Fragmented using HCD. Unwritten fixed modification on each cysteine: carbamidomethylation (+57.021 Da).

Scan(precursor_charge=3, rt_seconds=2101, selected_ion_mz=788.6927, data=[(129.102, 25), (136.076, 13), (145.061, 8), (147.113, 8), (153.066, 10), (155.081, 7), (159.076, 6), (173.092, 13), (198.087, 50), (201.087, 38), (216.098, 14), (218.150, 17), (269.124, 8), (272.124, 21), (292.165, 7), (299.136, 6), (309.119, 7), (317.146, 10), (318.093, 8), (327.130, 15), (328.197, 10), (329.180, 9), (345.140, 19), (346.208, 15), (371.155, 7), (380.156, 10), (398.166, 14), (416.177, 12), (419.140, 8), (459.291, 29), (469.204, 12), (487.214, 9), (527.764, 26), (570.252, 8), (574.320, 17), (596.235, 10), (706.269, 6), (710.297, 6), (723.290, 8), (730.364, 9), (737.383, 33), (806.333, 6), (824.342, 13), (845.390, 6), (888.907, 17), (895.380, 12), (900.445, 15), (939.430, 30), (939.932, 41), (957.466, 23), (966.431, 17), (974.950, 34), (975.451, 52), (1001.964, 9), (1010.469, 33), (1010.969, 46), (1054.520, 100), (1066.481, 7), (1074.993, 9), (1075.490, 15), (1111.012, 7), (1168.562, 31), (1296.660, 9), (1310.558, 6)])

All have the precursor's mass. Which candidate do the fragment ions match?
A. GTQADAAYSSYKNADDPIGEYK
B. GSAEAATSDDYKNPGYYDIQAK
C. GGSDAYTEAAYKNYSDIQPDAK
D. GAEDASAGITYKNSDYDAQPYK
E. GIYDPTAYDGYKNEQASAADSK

Option B. The counts of b and y ions that match are 2 for A, 25 for B, 2 for C, 1 for D and 1 for E.

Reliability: near certain, 99%
Annotated peaks: 147.113 (y1 +K); 218.150 (y2 +A); 346.208 (y3 +Q); 459.291 (y4 +I); 574.320 (y5 +D); 737.383 (y6 +Y); 900.445 (y7 +Y); 957.466 (y8 +G); 1054.520 (y9 +P); 527.764 (y9^2); 1168.562 (y10 +N); 1296.660 (y11 +K); 730.364 (y12^2 +Y); 845.390 (y14^2 +DD); 888.907 (y15^2 +S); 939.430 (y16^2 +T); 974.950 (y17^2 +A); 1010.469 (y18^2 +A); 1074.993 (y19^2 +E); 145.061 (b2 +GS); 216.098 (b3 +A); 345.140 (b4 +E); 416.177 (b5 +A); 487.214 (b6 +A); 1310.558 (b13); 129.102 (y1-18); 328.197 (y3-18); 329.180 (y3-17); 966.431 (y17-17^2); 1001.964 (y18-17^2); 1066.481 (y19-17^2); 198.087 (b3-18); 327.130 (b4-18); 398.166 (b5-18); 469.204 (b6-18); 570.252 (b7-18); 317.146 (a4); 155.081 (int. PG); 159.076 (int. SA); 173.092 (int. AT); 201.087 (int. AE); 269.124 (int. NPG); 272.124 (int. AEA); 292.165 (int. YK); 318.093 (int. SDD); 419.140 (int. TSDD); 596.235 (int. PGYYD); 136.076 (imm Y); 939.932 (y16^2+i); 975.451 (y17^2+i); 1010.969 (y18^2+i); 1075.490 (y19^2+i)